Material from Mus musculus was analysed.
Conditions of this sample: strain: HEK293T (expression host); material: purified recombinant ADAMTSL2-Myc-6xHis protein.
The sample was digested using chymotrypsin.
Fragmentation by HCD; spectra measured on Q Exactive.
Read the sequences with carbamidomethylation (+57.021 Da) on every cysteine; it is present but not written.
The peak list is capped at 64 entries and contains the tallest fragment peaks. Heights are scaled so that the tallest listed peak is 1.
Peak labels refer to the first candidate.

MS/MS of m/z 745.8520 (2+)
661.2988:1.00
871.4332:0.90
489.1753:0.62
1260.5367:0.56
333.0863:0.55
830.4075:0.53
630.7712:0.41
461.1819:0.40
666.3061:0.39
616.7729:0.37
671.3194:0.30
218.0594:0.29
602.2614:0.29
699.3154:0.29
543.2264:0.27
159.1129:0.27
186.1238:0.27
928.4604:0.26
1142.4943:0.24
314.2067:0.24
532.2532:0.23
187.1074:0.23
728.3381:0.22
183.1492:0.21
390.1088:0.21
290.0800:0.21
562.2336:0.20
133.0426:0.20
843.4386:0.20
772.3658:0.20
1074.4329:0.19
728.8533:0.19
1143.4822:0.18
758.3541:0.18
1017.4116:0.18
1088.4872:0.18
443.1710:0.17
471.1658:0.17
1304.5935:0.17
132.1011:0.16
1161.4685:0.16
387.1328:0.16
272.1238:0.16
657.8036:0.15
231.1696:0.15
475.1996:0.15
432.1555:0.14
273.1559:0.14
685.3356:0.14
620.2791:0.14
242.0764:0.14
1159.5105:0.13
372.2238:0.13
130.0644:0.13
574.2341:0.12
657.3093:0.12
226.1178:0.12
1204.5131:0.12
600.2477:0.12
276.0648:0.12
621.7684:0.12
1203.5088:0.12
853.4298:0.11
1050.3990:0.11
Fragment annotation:
b6	661.30
b8	871.43
b12	1260.54
int(GCD)	333.09
y8	830.41
b12^2	630.77
int(GC)	218.06
b11^2	602.26
int(PIGCD)	543.23
a2	159.11
int(GK)	186.12
b9	928.46
b5	532.25
b2	187.11
int(GCDG)	390.11
int(CE)	290.08
C(cam) immonium	133.04
a8	843.44
b7	758.35
b10	1088.49
y12	1304.59
y1	132.10
int(CEP)	387.13
int(DGV)	272.12
y2	231.17
int(GKCE)	475.20
int(CDGV)	432.16
int(SGK)	273.16
y6	620.28
b4	372.22
b3-18	226.12
b11+i	1204.51
int(PIGCDG)	600.25
int(CD)	276.06
b12-18^2	621.77
b11	1203.51
b8-18	853.43
Peptide candidates:
1. VSGKCEPIGCDGVL, secure
PTMs: only the fixed ones | Formula: C61H103N17O22S2 | Theoretical neutral mass: 1489.6905 Da | Precursor error: -0.7 ppm | Cleavages seen: 11 of 13 | Organism: Mus musculus | Termini: one end was not made by the enzyme | Residues whose order the peaks leave open: V1-S2, G3-K4